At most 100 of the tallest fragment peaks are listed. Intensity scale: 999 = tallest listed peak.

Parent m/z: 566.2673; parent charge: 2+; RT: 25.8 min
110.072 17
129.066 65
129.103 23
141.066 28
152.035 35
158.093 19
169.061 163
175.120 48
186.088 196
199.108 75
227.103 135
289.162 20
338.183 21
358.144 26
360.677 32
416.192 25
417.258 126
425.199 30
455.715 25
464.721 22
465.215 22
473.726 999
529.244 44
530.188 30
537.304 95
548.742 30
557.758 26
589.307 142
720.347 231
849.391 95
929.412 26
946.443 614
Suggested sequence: GQPEMGDKNR (very strong)
Precursor mass error: +5.5 ppm | Explained intensity: 89% | Cleavages seen: 7 of 9 | Protein's organism: Homo sapiens | Stretches of unproven order: G1-Q2, G6-D7
Assigned peaks: 158.093 -> a2 | 169.061 -> b2-NH3 | 175.120 -> y1 | 186.088 -> b2 | 199.108 -> int. PE-CO | 227.103 -> int. PE | 289.162 -> y2 | 358.144 -> int. PEM | 360.677 -> y6++ | 416.192 -> y7-H2O++ | 417.258 -> y3 | 425.199 -> y7++ | 464.721 -> y8-H2O++ | 465.215 -> y8-NH3++ | 473.726 -> y8++ | 529.244 -> y9-NH3++ | 557.758 -> p-NH3++ | 589.307 -> y5 | 720.347 -> y6 | 849.391 -> y7 | 929.412 -> y8-NH3 | 946.443 -> y8

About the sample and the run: Organism: Homo sapiens. Fragmented using HCD.